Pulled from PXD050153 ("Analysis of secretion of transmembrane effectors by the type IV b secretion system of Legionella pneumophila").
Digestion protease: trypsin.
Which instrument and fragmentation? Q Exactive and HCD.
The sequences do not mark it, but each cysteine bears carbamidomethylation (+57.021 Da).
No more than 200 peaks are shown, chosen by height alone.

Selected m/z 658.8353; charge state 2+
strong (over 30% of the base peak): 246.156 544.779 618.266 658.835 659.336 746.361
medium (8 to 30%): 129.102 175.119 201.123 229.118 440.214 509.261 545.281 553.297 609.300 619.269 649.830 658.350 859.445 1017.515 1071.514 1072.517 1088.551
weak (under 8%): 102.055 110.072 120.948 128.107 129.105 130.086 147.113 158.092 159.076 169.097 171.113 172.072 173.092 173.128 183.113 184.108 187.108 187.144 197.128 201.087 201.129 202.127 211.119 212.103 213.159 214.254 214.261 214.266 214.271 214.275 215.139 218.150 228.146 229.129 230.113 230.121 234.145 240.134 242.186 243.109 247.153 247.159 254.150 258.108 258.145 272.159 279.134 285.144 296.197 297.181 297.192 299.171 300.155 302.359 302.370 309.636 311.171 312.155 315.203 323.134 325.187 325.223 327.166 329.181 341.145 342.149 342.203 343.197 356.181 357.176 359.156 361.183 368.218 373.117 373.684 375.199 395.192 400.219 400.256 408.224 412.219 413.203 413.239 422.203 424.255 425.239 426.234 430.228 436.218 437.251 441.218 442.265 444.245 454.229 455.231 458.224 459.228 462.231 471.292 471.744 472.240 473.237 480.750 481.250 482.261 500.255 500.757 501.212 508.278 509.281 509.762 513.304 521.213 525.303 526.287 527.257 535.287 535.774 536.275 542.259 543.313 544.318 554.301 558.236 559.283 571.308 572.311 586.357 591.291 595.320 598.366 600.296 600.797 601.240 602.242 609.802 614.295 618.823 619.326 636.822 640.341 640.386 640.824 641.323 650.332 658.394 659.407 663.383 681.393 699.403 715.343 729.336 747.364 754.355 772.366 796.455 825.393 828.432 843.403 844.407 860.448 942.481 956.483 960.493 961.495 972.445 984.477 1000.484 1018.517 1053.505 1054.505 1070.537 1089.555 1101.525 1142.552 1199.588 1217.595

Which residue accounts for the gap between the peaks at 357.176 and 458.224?
Peak-to-peak difference 101.048; matches threonine (T), residue mass 101.048.

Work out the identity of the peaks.
102.055 (E immonium), 158.092 (y1-NH3), 159.076 (int. GT), 173.092 (int. EA-CO), 175.119 (y1), 187.144 (int. TL-CO), 197.128 (int. TL-H2O), 201.087 (int. EA), 201.123 (a2), 202.127 (a2 M+1), 212.103 (int. AGT-H2O), 215.139 (int. TL), 228.146 (y2-H2O), 229.118 (b2), 229.129 (y2-NH3), 230.113 (int. AGT), 230.121 (b2 M+1), 242.186 (int. LK), 246.156 (y2), 247.159 (y2 M+1), 258.108 (int. EAG), 272.159 (a3), 300.155 (b3), 329.181 (a4), 343.197 (int. AGTL), 357.176 (b4), 359.156 (int. EAGT), 361.183 (y3), 373.117 (int. PCD), 373.684 (y6 2+), 400.256 (int. GTLK), 430.228 (y7 2+), 440.214 (b5-H2O), 441.218 (b5-H2O M+1), 458.224 (b5), 459.228 (b5 M+1), 471.744 (y8-H2O 2+), 472.240 (y8-NH3 2+), 480.750 (y8 2+), 481.250 (y8 2+ M+1), 500.255 (y9-H2O 2+), 500.757 (y9-H2O 2+ M+1), 501.212 (int. KPCD), 509.261 (y9 2+), 509.762 (y9 2+ M+1), 521.213 (y4), 527.257 (b10-H2O 2+), 535.774 (y10-H2O 2+), 536.275 (y10-H2O 2+ M+1), 543.313 (a6), 544.318 (a6 M+1), 544.779 (y10 2+), 545.281 (y10 2+ M+1), 553.297 (b6-H2O), 554.301 (b6-H2O M+1), 571.308 (b6), 572.311 (b6 M+1), 600.296 (y11-H2O 2+), 600.797 (y11-H2O 2+ M+1), 601.240 (y5-NH3), 602.242 (y5-NH3 M+1), 609.300 (y11 2+), 609.802 (y11 2+ M+1), 618.266 (y5), 619.269 (y5 M+1), 649.830 (precursor-H2O 2+), 650.332 (precursor-H2O 2+ M+1), 658.835 (precursor 2+), 659.336 (precursor 2+ M+1), 681.393 (b7-H2O), 699.403 (b7), 729.336 (y6-NH3), 746.361 (y6), 747.364 (y6 M+1), 796.455 (b8), 859.445 (y7), 860.448 (y7 M+1), 942.481 (y8-H2O), 956.483 (b9), 960.493 (y8), 961.495 (y8 M+1), 1000.484 (y9-NH3), 1017.515 (y9), 1018.517 (y9 M+1), 1053.505 (b10-H2O), 1054.505 (b10-H2O M+1), 1070.537 (y10-H2O), 1071.514 (b10), 1072.517 (b10 M+1), 1088.551 (y10), 1089.555 (y10 M+1), 1142.552 (b11), 1199.588 (y11-H2O), 1217.595 (y11)

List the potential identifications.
{"VEAGTLKPCDAR": 0.99}

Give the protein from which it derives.
Large ribosomal subunit protein bL35 (rpmI, Q5X1H5), residues 46 to 57.

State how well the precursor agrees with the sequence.
That is an error of +0.5 ppm, since the calculated m/z is 658.8350.

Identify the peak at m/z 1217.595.
The peak at m/z 1217.595 is the ion y11, which here means the last 11 residues (EAGTLKPCDAR), charge 1+.